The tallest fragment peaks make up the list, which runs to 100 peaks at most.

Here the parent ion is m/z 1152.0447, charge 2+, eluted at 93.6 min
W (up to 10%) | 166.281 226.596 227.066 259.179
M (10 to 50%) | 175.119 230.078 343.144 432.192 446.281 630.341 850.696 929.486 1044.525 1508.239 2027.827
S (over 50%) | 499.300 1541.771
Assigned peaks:
y1 175.119
y4 499.300
y5 630.341
y8 929.486
y9 1044.525
y14 1541.771
Proposed peptide: ALGC[Carbamidomethyl]C[Carbamidomethyl]SLPAESLDAEVMPQVR [very likely, 90%]
Modifications: carbamidomethylation on C4 and carbamidomethylation on C5
Chemical formula: C95H159N27O33S3
Precursor error: -0.3 ppm
Explained intensity: 66%
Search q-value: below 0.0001
Taxon: Homo sapiens
Neutral mass: 2302.075 Da
Stretches of unproven order: A1-L7, P8-L12, A14-V16, P18-V20

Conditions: Organism: Homo sapiens. The digesting enzyme was trypsin. MS instrument: Q Exactive | fragmentation: HCD.